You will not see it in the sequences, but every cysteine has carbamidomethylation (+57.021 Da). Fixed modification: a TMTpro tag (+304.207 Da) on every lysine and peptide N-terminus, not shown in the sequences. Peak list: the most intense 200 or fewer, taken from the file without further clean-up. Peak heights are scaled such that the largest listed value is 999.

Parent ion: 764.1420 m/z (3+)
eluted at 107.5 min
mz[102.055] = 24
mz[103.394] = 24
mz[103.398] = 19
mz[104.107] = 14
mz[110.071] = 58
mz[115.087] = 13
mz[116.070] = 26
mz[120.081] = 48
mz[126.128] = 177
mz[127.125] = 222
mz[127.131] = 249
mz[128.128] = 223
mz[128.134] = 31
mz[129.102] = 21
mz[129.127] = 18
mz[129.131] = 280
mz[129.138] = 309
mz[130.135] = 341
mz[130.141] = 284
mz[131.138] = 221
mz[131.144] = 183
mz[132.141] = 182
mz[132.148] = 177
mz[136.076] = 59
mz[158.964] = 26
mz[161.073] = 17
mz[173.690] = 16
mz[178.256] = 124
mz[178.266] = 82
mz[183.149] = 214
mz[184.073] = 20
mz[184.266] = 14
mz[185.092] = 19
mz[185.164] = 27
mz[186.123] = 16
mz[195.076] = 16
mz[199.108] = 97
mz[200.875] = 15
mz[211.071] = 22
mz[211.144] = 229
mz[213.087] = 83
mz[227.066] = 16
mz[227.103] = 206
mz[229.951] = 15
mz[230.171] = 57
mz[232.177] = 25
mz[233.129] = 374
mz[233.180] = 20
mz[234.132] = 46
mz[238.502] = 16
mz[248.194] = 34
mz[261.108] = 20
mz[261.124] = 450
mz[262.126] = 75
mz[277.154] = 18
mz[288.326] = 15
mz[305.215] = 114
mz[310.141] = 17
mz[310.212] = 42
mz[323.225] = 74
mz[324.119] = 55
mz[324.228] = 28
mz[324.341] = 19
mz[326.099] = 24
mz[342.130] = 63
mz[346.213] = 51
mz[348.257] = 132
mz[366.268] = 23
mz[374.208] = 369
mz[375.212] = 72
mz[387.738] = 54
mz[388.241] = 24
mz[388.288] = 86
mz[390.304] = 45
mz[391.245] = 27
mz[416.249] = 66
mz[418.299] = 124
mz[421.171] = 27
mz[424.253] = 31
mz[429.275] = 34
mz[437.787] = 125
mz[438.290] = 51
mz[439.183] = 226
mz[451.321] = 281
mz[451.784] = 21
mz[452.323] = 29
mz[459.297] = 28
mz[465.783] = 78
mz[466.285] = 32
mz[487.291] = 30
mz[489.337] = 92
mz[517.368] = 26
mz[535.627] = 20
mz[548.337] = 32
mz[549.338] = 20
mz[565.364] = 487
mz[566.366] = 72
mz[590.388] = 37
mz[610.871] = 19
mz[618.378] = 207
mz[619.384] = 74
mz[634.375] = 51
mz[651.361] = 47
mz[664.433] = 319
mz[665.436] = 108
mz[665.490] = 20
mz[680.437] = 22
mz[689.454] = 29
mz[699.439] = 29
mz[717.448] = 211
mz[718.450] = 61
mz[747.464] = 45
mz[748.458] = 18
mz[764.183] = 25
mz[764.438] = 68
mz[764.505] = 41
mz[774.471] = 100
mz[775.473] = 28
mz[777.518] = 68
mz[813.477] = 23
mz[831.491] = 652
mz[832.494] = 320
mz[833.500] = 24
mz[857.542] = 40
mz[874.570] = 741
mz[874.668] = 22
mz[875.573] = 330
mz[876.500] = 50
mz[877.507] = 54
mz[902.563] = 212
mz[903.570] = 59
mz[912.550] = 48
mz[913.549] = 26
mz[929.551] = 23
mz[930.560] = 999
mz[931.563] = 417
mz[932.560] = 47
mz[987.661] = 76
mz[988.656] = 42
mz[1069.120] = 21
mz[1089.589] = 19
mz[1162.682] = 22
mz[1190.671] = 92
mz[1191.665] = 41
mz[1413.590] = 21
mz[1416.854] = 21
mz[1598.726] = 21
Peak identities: immonium E 102.06, reporter 126.13, reporter 127.13, reporter 127.13, reporter 128.13, reporter 128.13, reporter 129.13, reporter 129.13, reporter 129.14, reporter 130.14, reporter 130.14, reporter 131.14, reporter 131.14, reporter 132.14, reporter 132.15, immonium Y 136.08, int(LP-CO) 183.15, int(LP) 211.14, int(PY-CO) 233.13, int(PY-CO) M+1 234.13, int(PY) 261.12, int(PY) M+1 262.13, int(YL) 277.15, cleaved tag 305.22, int(PLV) 310.21, int(LLP) 324.23, int(PYL) 374.21, int(PYL) M+1 375.21, a1 390.30, b1 418.30, int(PLVN) 424.25, y5-NH3²⁺ 429.28, y5²⁺ 437.79, y5²⁺ M+1 438.29, y1 451.32, y1 M+1 452.32, int(PYLL) 487.29, b2 489.34, y2-NH3 548.34, y2-NH3 M+1 549.34, y2 565.36, y2 M+1 566.37, a3 590.39, b3 618.38, b3 M+1 619.38, y3 664.43, y3 M+1 665.44, a4 689.45, b4-H2O 699.44, b4 717.45, b4 M+1 718.45, b5 774.47, b5 M+1 775.47, y4 777.52, b6-H2O 813.48, b6 831.49, b6 M+1 832.49, b6 M+2 833.50, y5-NH3 857.54, y5 874.57, y5 M+1 875.57, a7 902.56, a7 M+1 903.57, b7-H2O 912.55, b7-H2O M+1 913.55, b7 930.56, b7 M+1 931.56, b7 M+2 932.56, y6 987.66, y6 M+1 988.66, a9 1162.68, b9 1190.67, b9 M+1 1191.67, b11 1416.85
First choice: IAEVGGVPYLLPLVNK (0.99)
Molecular formula: C96[13C]14H182N20[15N]4O27
Bond coverage: 14 of 15
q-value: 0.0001
Observed mass: 2289.404 Da
Order taken from the database: P8-Y9

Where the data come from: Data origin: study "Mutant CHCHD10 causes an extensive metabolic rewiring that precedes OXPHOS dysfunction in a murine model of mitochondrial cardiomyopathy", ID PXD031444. The specimen is from Mus musculus. The sample: material: heart. The peptides result from digestion with trypsin. How were the spectra acquired? On Orbitrap Fusion Lumos, using HCD.